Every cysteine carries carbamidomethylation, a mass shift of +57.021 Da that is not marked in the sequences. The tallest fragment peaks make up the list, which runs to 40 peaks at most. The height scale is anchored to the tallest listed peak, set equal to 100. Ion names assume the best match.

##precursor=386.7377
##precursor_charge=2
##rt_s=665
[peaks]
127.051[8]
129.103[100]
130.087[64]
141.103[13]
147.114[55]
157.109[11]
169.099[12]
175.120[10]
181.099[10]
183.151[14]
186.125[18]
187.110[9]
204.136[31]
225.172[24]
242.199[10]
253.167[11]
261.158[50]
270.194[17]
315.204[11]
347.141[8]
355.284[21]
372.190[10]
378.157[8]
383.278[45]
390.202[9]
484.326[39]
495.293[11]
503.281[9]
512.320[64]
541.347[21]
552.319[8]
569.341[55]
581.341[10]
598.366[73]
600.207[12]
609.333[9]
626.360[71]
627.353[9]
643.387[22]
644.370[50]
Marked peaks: y1 +K = 147.114, y2 +G = 204.136, y3 +G = 261.158, y4 +E = 390.202, y5 +L = 503.281, b2 +RI = 270.194, b3 +L = 383.278, b4 +E = 512.320, b5 +G = 569.341, b6 +G = 626.360, y1-H2O = 129.103, y1-NH3 = 130.087, y2-H2O = 186.125, y2-NH3 = 187.110, y4-H2O = 372.190, y6-H2O = 598.366, b2-NH3 = 253.167, b4-NH3 = 495.293, b5-NH3 = 552.319, b6-NH3 = 609.333, a2 = 242.199, a3 = 355.284, a4 = 484.326, a5 = 541.347
Leading candidate: RILEGGK
Assignment confidence: 99%
Close rivals: n/a
PTMs: none | Molecular formula: C33H61N11O10 | Error: +0.7 ppm | Matched intensity: 78% | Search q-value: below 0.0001 | Protein's organism: Mus musculus | Measured neutral mass: 771.461 Da | Residues whose order the peaks leave open: R1-I2

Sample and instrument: The biological source of the sample is Mus musculus. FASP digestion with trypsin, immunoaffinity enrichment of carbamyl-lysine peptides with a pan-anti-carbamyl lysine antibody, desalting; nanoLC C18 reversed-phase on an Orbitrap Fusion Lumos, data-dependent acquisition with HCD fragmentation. Experimental condition: material: liver; extract: carbamyl-lysine peptide immunoenrichment. Digestion protease: trypsin. Precursors were fragmented using HCD; instrument: Orbitrap Fusion Lumos.